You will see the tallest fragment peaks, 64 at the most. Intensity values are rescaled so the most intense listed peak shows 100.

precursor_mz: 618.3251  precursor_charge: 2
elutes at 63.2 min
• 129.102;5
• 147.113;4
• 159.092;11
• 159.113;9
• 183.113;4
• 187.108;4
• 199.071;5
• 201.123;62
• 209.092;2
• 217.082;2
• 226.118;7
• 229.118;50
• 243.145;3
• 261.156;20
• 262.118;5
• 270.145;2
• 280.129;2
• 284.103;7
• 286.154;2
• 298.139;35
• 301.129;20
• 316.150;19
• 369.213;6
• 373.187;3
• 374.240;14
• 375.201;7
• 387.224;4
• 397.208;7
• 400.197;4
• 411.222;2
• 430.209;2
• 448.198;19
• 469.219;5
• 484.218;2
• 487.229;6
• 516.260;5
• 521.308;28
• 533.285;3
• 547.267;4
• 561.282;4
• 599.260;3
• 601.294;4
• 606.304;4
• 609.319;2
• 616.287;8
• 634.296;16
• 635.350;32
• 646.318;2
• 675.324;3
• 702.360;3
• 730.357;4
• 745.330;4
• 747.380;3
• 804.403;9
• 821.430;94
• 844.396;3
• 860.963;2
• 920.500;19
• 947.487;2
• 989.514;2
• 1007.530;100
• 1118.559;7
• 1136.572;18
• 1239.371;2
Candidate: VESVWNFINK
Chance of being right: 0.99
Could also be: -
Modifications: none | Explained intensity: 86% | Bond coverage: 9 of 9 | Source protein: Valine--tRNA ligase (valS, Q931Q1) | Location: 564-573 | Neutral mass: 1234.636 Da
Matched peaks:
- y1, 147.113
- y2, 261.156
- y3, 374.240
- y4, 521.308
- y5, 635.350
- y6, 821.430
- y6^2, 411.222
- y7, 920.500
- y8, 1007.530
- y9, 1136.572
- b2, 229.118
- b3, 316.150
- b5, 601.294
- y1-H2O, 129.102
- y2-H2O, 243.145
- y6-NH3, 804.403
- y8-H2O, 989.514
- y9-H2O, 1118.559
- b3-H2O, 298.139
- b4-H2O, 397.208
- b7-H2O, 844.396
- a2, 201.123
- parent-H2O^2, 609.319
- int SV-CO, 159.113
- int SV, 187.108
- int ES-H2O, 199.071
- int ES, 217.082
- int NF, 262.118
- int VW, 286.154
- int WN, 301.129
- int SVW, 373.187
- int NFI, 375.201
- int VWN, 400.197
- int WNF, 448.198
- int SVWN, 487.229
- int VWNF, 547.267
- int WNFI, 561.282
- imm W, 159.092

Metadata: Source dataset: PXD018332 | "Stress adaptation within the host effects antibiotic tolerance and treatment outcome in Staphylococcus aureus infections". The material is from Staphylococcus aureus. Protease: trypsin. MS instrument: Q Exactive.